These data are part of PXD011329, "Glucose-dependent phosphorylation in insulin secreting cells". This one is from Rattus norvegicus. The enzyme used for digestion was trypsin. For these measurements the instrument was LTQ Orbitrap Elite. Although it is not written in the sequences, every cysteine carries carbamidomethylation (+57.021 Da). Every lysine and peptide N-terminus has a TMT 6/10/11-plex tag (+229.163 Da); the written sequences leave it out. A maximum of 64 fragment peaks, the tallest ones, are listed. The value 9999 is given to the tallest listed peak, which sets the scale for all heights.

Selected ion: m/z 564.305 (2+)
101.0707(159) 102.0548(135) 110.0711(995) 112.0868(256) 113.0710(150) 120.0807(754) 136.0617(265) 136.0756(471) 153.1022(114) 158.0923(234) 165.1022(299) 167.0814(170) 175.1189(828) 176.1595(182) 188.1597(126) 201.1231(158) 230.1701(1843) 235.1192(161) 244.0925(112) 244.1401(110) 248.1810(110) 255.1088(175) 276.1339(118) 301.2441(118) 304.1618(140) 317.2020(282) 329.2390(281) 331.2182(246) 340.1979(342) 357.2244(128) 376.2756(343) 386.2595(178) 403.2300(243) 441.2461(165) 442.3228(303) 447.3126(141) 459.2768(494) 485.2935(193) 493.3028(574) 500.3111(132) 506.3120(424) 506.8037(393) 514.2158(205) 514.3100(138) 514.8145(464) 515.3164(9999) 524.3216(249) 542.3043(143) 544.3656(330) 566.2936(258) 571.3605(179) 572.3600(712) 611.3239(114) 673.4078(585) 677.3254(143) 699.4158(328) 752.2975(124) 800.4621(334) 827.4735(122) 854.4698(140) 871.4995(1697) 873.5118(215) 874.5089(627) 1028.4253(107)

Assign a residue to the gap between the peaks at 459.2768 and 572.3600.
Measured gap 113.0832 versus residue mass 113.0841: a match to leucine or isoleucine (L/I).

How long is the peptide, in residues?
8 amino acid residues.

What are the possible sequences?
TGALTLS[+79.9663]R 0.99

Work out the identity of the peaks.
112.0868 = immonium R-NH3; 158.0923 = y1-NH3; 175.1189 = y1; 230.1701 = tag ion; 244.1401 = y2-H3PO4; 331.2182 = b1; 357.2244 = y3-H3PO4; 459.2768 = b3; 515.3164 = prec-H3PO4++; 544.3656 = a4; 571.3605 = y5-H3PO4; 572.3600 = b4; 673.4078 = b5; 699.4158 = y7-H3PO4

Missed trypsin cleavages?
No missed cleavages.

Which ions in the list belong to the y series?
y1.

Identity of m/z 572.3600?
That peak, m/z 572.3600, is b4: the first 4 residues (TGAL), charge 1+.

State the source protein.
Leukosialin (Spn, P13838), residues 262 to 269.